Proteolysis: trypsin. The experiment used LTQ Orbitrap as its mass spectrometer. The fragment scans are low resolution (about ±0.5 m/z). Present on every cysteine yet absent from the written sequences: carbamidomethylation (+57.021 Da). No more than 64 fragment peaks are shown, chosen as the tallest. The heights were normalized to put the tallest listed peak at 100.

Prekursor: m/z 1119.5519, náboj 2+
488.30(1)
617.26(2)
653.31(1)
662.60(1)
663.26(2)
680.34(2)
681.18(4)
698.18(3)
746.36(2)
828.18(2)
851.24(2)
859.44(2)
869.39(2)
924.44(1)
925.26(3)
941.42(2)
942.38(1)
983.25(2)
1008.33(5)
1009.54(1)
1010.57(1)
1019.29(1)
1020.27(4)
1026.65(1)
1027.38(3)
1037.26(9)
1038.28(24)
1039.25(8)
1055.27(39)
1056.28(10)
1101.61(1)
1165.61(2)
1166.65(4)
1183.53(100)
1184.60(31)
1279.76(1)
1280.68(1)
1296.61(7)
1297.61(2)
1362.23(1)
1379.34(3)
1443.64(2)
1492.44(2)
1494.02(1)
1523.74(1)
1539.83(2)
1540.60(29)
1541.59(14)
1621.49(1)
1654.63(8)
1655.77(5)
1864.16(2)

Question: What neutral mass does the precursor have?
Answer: The calculation (m/z − 1.00728) × 2 returns 2237.089 Da.

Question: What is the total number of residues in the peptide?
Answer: Length: 19 residues.

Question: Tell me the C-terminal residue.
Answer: That is lysine (K).

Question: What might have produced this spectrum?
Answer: {"GESFYNPFIPQVLEELNNK": "almost certain, 99%"}

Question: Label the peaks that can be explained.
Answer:
y6 746.36
y10 1183.53
y11 +I 1296.61
y12 +F 1443.64
y13 +P 1540.60
y14 +N 1654.63
y16++ +FY 983.25
b6 698.18
b9 +PFI 1055.27
b12 +PQV 1379.34
b13 +L 1492.44
b6-NH3 681.18
b8-NH3 925.26
b9-H2O 1037.26
b9-NH3 1038.28
a9 1027.38
b9-NH3 iso1 1039.25
b9 iso1 1056.28
y10 iso1 1184.60
y11 iso1 1297.61
y13 iso1 1541.59
y14 iso1 1655.77